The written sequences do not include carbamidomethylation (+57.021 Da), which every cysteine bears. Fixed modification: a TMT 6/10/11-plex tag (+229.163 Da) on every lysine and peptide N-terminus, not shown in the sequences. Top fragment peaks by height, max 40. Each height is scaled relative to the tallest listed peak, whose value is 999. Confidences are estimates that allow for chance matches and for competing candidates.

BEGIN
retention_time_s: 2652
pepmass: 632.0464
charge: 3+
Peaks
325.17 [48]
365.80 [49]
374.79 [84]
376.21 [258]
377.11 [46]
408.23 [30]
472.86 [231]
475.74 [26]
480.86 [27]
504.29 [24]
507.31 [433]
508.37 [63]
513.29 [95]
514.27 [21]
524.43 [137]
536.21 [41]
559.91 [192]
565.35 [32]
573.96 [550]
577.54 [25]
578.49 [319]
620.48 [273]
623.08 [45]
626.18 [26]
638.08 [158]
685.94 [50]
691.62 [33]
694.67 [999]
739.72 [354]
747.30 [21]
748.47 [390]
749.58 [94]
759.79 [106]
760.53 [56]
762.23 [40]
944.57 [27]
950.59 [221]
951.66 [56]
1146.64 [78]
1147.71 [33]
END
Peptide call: GLLPEPNPVQIMK [0.99]
Mods: only the fixed ones; Molecular formula: C81[13C]8H150N18[15N]2O22S; Intensity explained: 82%; Bonds covered: 8 of 12; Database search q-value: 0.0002; Source protein: Ribonucleoprotein PTB-binding 2 (RAVER2, Q9HCJ3); Residues: 333-345; Organism: Homo sapiens; Precursor neutral mass: 1893.117 Da; Order taken from the database: G1-L3, P4-E5, P6-N7
Fragment matches:
| m/z | ion |
|---|---|
| 374.79 | y4 2+ |
| 376.21 | y1 |
| 377.11 | y1 13C |
| 472.86 | y6 2+ |
| 475.74 | b7 2+ |
| 507.31 | y2 |
| 508.37 | y2 13C |
| 513.29 | b3 |
| 514.27 | b3 13C |
| 524.43 | b8 2+ |
| 573.96 | b9 2+ |
| 578.49 | y8 2+ |
| 620.48 | y3 |
| 626.18 | prec-H2O 3+ |
| 638.08 | b10 2+ |
| 691.62 | y10 2+ |
| 694.67 | b11 2+ |
| 748.47 | y4 |
| 749.58 | y4 13C |
| 759.79 | b12 2+ |
| 944.57 | y6 |
| 950.59 | b7 |
| 951.66 | b7 13C |
| 1146.64 | b9 |
| 1147.71 | b9 13C |

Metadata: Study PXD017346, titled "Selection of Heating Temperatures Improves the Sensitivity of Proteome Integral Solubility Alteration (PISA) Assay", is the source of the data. Species sampled: Homo sapiens. Conditions of this sample: material: cell line lysate. Enzymatic digestion was performed using trypsin. The spectra come from Orbitrap Fusion, and fragmentation was by CID. Fragment masses are of low resolution, good to about 0.5 m/z.